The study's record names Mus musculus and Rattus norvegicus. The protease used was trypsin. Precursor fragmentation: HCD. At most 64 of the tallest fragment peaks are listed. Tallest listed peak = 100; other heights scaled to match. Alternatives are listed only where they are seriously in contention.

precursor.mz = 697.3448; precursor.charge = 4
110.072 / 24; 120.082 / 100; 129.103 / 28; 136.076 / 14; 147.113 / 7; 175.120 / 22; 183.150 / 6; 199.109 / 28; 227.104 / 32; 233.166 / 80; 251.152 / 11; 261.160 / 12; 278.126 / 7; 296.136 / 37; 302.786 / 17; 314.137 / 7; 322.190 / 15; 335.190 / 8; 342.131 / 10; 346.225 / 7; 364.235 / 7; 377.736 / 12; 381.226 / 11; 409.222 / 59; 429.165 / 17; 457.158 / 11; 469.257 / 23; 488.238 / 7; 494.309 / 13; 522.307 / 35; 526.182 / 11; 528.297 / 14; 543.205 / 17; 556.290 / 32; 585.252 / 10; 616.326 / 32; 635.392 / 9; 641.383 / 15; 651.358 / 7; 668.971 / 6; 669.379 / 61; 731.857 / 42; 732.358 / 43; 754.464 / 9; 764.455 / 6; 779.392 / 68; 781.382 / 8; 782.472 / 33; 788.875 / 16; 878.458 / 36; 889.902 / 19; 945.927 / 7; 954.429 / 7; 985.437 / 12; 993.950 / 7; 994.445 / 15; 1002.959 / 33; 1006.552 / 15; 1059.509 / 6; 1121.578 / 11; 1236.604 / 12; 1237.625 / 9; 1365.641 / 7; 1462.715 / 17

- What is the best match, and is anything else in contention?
  #1 FISAHLIPESDNPEDDKVYFFFR	almost certain, 99%

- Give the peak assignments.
  120.082: imm(F), 233.166: a2, 779.392: y5, 669.379: b6, 409.222: int(ISAH), 732.358: y11++ 13C, 731.857: y11++, 296.136: int(SAH), 878.458: y6, 1002.959: y16++, 556.290: b5, 227.104: int(PE), 616.326: y4, 199.109: int(PE-CO), 110.072: imm(H), 469.257: y3, 175.120: y1, 889.902: y14++, 429.165: int(PESD), 543.205: int(PESDN), 1462.715: y11, 788.875: y12++, 322.190: y2, 994.445: y16-NH3++, 641.383: a6, 1006.552: y7, 136.076: imm(Y), 528.297: a5, 261.160: b2, 1236.604: y9, 251.152: int(HL), 457.158: int(PEDD), 1121.578: y8, 585.252: int(PEDDK), 342.131: int(PED), 335.190: b6++, 278.126: int(SAH-H2O), 954.429: y15++, 488.238: y11+++, 364.235: int(HLI), 993.950: y16-H2O++, 651.358: b6-H2O, 314.137: int(PES), 1365.641: y10, 945.927: y15-NH3++, 668.971: y16+++, 764.455: b7-H2O, 1059.509: y17++